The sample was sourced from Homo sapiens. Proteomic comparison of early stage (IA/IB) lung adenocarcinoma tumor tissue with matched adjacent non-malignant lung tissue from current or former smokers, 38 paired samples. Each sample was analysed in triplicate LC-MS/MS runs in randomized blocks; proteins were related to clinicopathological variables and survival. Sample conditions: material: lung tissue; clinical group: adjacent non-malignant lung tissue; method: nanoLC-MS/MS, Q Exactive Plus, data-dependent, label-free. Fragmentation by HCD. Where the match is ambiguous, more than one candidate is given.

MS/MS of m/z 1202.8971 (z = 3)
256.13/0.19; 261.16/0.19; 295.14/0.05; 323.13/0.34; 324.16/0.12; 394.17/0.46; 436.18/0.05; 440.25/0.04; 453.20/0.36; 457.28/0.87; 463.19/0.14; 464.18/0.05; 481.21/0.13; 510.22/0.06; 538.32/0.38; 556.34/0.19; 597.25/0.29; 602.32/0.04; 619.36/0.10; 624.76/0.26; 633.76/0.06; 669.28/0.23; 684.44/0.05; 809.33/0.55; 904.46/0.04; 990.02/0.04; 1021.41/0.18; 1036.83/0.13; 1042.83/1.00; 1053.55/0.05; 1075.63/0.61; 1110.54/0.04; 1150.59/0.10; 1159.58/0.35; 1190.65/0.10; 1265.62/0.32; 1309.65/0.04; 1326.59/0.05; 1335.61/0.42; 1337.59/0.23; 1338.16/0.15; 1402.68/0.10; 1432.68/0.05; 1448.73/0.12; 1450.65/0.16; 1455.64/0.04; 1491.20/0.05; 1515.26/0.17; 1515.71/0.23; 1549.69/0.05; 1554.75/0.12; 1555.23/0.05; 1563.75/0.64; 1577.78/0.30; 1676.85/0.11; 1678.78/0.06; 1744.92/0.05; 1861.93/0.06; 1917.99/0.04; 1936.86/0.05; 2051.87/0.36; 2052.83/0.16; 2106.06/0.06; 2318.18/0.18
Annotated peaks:
mz,ion
261.16,y2
457.28,y4
556.34,y5
684.44,y6
1075.63,y9
538.32,y9²⁺
1190.65,y10
1448.73,y12
1577.78,y13
1676.85,y14
1917.99,y17
2106.06,y19
1053.55,y19²⁺
2318.18,y21
1159.58,y21²⁺
1265.62,y23²⁺
1563.75,y29²⁺
323.13,b3
394.17,b4
481.21,b5
440.25,y4-NH3
1150.59,y21-H2O²⁺
1554.75,y29-H2O²⁺
1555.23,y29-NH3²⁺
463.19,b5-H2O
464.18,b5-NH3
295.14,a3
256.13,int. PAS
324.16,int. PPE
453.20,int. PPEE
510.22,int. PPEEG
597.25,int. PPEEGS
619.36,int. PFFKV
Proposed peptides:
#1 (pyro)-QNPASPPEEGSPDPDSTGALVEEEDPFFKVPVNK (prob. 90%)
Mods: cyclisation to pyroglutamate on the N-terminus | Calculated mass: 3605.6686 Da | Mass error: +0.3 ppm | Intensity explained: 58% | Backbone bonds with an ion: 16 of 33 | Source protein: Pigment epithelium-derived factor (SERPINF1, P36955) | Residues: 20-53 | Neutral mass: 3605.669 Da | Order taken from the database: Q1-P3, P6-S11, P12-D13, P14-D15, S16-T17, G18-L20, P26-F28, P31-V32, N33-K34